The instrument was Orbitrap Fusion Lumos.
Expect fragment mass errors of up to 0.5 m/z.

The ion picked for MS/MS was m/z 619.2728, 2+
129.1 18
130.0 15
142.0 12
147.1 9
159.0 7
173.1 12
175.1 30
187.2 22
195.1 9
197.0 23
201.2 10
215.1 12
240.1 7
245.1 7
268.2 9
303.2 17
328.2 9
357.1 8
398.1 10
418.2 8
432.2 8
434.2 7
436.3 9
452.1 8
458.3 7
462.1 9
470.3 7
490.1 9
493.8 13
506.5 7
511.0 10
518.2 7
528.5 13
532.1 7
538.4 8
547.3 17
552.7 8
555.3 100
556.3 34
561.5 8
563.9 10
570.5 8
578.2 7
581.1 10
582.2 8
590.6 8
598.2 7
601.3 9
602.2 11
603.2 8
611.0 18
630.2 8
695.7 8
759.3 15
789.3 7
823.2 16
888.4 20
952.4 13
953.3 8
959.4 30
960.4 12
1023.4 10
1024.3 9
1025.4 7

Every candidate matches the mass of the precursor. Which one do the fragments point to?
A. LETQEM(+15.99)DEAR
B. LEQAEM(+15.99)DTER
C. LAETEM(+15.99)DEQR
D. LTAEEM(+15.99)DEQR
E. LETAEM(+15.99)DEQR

Answer: D (LTAEEM(+15.99)DEQR). Matched b and y fragment ions: 3 for A, 2 for B, 5 for C, 8 for D and 5 for E.

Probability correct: 0.99
Fragment assignments:
ion	m/z
y1	175.1
a2	187.2
b2	215.1
b3-H2O	268.2
y2	303.2
y3	432.2
y4	547.3
b7-NH3	789.3
y6	823.2
y7	952.4
y7+i	953.3
y8	1023.4